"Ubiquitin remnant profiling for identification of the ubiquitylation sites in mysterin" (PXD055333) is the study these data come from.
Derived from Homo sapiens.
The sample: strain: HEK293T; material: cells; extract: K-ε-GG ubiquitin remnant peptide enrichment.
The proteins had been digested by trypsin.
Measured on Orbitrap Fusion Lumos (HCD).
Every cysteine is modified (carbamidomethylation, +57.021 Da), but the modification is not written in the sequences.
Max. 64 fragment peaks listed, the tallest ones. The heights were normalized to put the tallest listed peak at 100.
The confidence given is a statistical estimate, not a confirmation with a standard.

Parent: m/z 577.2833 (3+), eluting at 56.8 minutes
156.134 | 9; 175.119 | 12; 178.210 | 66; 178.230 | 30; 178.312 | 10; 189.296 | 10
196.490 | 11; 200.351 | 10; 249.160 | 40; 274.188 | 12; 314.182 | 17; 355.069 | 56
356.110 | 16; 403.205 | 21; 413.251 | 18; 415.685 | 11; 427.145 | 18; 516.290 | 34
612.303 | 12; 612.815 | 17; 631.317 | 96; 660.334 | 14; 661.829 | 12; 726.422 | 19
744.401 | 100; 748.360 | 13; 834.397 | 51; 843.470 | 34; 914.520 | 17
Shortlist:
* EEDAEK(+114.04)AVIDLNNR 99%
Monoisotopic mass: 1728.8279 Da
Error: +0.1 ppm
Matched intensity: 46%
Bond coverage: 6 of 13
Protein: Splicing factor U2AF 35 kDa subunit (U2AF1, Q01081)
Position in protein: 120-133
Protein's organism: Homo sapiens
Order taken from the database: E1-A7
Matched peaks:
175.119  y1+
403.205  y3+
516.290  y4+
631.317  y5+
744.401  y6+
843.470  y7+
356.110  b3-H2O+
427.145  b4-H2O+
314.182  int K(+114.04)A
413.251  int K(+114.04)AV